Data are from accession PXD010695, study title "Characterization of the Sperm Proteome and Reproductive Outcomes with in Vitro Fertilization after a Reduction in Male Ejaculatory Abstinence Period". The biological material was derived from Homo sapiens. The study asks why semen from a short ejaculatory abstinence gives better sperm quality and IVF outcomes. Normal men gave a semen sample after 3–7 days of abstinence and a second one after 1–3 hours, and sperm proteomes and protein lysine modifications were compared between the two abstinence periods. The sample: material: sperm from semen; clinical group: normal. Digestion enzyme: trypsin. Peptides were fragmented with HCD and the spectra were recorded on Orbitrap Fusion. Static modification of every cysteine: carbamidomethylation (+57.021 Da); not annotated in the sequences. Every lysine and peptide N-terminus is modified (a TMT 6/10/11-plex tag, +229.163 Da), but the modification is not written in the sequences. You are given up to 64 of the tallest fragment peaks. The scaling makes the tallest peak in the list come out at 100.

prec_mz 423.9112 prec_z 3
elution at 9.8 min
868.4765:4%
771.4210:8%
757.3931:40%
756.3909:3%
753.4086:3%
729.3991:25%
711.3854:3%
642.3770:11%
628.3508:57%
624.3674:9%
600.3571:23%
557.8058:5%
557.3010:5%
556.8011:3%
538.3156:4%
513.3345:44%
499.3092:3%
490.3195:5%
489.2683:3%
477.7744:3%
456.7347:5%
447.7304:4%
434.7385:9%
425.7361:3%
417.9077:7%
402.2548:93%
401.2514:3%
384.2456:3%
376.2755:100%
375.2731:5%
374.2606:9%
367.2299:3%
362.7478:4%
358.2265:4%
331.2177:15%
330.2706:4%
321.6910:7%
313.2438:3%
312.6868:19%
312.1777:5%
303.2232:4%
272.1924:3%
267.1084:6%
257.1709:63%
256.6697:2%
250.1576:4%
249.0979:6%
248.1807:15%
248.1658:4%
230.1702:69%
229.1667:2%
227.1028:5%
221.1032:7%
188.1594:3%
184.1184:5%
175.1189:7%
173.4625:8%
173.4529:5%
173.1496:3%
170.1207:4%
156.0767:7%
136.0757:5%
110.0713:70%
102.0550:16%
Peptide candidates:
#1 TAPEEHK (prob. 0.99)
Modifications: only the fixed ones
Chemical formula: C50[13C]8H94N12[15N]2O17
Monoisotopic mass: 1268.7130 Da
Cleavages seen: 6 of 6
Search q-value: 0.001
Observed mass: 1268.712 Da
Residues the ladder does not order: none
Peak labels: 102.0550 immonium E; 110.0713 immonium H; 227.1028 internal PE; 230.1702 whole tag; 249.0979 internal EH-H2O; 257.1709 y2(2+); 267.1084 internal EH; 303.2232 a1; 312.6868 y3-H2O(2+); 321.6910 y3(2+); 331.2177 b1; 374.2606 a2; 376.2755 y1; 384.2456 b2-H2O; 402.2548 b2; 417.9077 p-H2O(3+); 425.7361 y5-H2O(2+); 434.7385 y5(2+); 447.7304 b6(2+); 499.3092 b3; 513.3345 y2; 600.3571 a4; 624.3674 y3-H2O; 628.3508 b4; 642.3770 y3; 729.3991 a5; 753.4086 y4-H2O; 757.3931 b5; 771.4210 y4; 868.4765 y5